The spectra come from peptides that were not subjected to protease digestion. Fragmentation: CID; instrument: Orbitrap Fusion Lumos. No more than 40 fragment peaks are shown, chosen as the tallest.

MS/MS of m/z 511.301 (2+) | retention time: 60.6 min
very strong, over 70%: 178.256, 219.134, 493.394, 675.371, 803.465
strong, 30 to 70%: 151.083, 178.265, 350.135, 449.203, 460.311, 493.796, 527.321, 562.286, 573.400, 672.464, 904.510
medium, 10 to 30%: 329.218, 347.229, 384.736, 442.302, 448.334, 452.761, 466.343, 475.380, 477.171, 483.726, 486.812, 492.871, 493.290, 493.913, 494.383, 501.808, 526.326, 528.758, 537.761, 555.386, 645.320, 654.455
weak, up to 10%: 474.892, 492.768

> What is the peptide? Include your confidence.
DAYVILKTV
Confidence: confident

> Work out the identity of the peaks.
b7 803.465
b6 675.371
y2 219.134
b4 449.203
b8 904.510
b5 562.286
b3 350.135
y5 573.400
y6 672.464
y4 460.311
y3 347.229
y5-H2O 555.386
y6-H2O 654.455
b8²⁺ 452.761
y3-H2O 329.218
y4-H2O 442.302

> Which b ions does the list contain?
b3, b4, b5, b6, b7 and b8.

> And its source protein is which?
Gelsolin (GSN, P06396), residues 93 to 101; the same sequence is also encoded elsewhere (other genes: 1).

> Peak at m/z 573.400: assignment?
m/z 573.400 = y5; the last 5 residues (ILKTV), charge 1+.

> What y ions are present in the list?
y2, y3, y4, y5 and y6.